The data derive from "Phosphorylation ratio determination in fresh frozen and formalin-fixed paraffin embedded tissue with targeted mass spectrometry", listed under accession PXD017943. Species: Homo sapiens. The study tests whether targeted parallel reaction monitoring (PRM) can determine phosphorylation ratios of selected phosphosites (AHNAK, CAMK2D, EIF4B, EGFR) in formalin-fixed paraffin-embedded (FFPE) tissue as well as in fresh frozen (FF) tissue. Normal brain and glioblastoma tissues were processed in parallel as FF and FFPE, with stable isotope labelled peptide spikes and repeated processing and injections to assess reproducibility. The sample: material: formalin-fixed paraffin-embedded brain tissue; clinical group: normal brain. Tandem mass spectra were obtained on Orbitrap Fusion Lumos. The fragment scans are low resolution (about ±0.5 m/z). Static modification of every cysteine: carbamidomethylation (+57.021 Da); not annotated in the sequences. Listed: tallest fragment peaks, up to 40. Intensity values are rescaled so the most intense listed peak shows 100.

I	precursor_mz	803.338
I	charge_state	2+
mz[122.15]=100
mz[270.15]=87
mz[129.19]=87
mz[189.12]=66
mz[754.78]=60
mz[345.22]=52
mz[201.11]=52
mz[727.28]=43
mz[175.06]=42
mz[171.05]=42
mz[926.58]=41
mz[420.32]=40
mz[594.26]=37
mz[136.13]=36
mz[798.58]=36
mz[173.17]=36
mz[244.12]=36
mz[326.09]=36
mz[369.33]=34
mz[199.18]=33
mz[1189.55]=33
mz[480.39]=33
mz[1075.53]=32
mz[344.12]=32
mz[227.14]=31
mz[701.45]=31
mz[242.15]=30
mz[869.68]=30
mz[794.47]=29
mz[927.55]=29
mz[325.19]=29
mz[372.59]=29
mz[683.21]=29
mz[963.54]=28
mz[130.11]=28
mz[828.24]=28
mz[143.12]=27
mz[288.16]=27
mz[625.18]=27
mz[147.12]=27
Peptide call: STVEDFEANTS[Phospho]PTK, probability 0.90; else STVEDFEANT[Phospho]SPTK, probability 0.05
These differ only in where the modification sits.
Chemical formula: C64H101N16O30P; From protein: Protein FAM171B (FAM171B, Q6P995); Location: 784-797; Taxon: Homo sapiens; Precursor neutral mass: 1604.661 Da
Assigned peaks (top candidate): 147.12 -> y1; 345.22 -> y3; 727.28 -> y6; 1189.55 -> y10; 189.12 -> b2; 288.16 -> b3; 129.19 -> y1-H2O; 171.05 -> b2-H2O; 270.15 -> b3-H2O; 754.78 -> p-H3PO4^2; 794.47 -> p-H2O^2